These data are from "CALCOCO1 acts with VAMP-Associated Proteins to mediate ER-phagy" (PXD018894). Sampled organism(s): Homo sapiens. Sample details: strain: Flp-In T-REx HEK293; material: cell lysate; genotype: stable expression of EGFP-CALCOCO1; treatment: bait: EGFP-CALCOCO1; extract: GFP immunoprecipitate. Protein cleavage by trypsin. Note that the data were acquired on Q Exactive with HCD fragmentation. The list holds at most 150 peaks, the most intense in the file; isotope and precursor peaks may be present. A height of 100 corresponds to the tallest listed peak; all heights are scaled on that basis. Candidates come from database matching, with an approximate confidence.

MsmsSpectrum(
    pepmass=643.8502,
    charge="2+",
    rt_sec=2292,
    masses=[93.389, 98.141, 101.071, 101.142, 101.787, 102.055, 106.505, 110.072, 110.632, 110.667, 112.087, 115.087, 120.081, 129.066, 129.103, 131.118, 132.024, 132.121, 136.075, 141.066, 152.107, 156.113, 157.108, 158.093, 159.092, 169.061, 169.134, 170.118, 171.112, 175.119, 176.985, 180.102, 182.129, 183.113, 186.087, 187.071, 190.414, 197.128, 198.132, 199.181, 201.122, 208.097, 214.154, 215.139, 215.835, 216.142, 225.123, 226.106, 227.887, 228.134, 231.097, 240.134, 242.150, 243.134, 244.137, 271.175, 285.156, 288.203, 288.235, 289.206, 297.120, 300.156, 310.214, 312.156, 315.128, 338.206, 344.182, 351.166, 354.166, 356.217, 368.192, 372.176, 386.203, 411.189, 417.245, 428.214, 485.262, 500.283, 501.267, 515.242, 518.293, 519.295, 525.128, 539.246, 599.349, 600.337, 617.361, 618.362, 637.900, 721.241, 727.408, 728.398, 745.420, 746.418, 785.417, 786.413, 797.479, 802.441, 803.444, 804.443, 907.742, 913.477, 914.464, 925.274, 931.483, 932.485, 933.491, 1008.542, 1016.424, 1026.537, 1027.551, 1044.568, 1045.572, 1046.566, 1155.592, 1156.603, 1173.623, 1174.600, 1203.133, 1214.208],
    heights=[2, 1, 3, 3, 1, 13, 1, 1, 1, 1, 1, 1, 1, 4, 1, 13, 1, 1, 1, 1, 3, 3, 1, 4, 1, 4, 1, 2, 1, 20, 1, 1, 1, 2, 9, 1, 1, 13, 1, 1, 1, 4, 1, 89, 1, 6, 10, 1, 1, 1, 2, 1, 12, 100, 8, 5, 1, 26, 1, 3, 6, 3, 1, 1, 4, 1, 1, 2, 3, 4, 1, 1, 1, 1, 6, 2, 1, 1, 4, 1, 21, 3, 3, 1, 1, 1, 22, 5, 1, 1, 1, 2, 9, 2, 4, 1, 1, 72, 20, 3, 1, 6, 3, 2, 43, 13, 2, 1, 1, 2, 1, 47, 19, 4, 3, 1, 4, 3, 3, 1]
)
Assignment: LQ[+0.9840]LEGQVTELR, confident
Mods: deamidation on Q2
Elemental formula: C55H95N15O20
Monoisotopic mass: 1285.6878 Da
Share of listed intensity explained: 85%
Cleavages seen: 9 of 10
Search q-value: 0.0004
Source protein: Calcium-binding and coiled-coil domain-containing protein 1 (CALCOCO1, Q9P1Z2)
Location: 168-178
Species: Homo sapiens
Order taken from the database: L1-Q2
Peak identities: [(175.119, "y1"), (288.203, "y2"), (417.245, "y3"), (518.293, "y4"), (617.361, "y5"), (745.420, "y6"), (802.441, "y7"), (931.483, "y8"), (1044.568, "y9"), (243.134, "b2"), (356.217, "b3"), (485.262, "b4"), (157.108, "y1-H2O"), (158.093, "y1-NH3"), (271.175, "y2-NH3"), (500.283, "y4-H2O"), (501.267, "y4-NH3"), (599.349, "y5-H2O"), (600.337, "y5-NH3"), (727.408, "y6-H2O"), (728.398, "y6-NH3"), (785.417, "y7-NH3"), (913.477, "y8-H2O"), (914.464, "y8-NH3"), (1155.592, "y10-H2O"), (225.123, "b2-H2O"), (226.106, "b2-NH3"), (338.206, "b3-H2O"), (215.139, "a2"), (169.061, "int. EG-H2O"), (183.113, "int. VT-H2O"), (186.087, "int. GQ"), (187.071, "int. EG"), (201.122, "int. VT"), (228.134, "int. QV"), (231.097, "int. TE"), (285.156, "int. GQV"), (297.120, "int. EGQ-H2O"), (300.156, "int. LEG"), (315.128, "int. EGQ"), (344.182, "int. TEL"), (354.166, "int. Q[+0.9840]LE-H2O"), (372.176, "int. Q[+0.9840]LE"), (386.203, "int. GQVT"), (428.214, "int. LEGQ"), (101.071, "imm. Q"), (102.055, "imm. E"), (112.087, "imm. R-NH3"), (216.142, "a2 13C"), (244.137, "b2 13C"), (289.206, "y2 13C"), (519.295, "y4 13C"), (618.362, "y5 13C"), (746.418, "y6 13C"), (786.413, "y7-NH3 13C"), (803.444, "y7 13C"), (804.443, "y7 13C2"), (932.485, "y8 13C"), (933.491, "y8 13C2"), (1045.572, "y9 13C"), (1046.566, "y9 13C2"), (1156.603, "y10-H2O 13C")]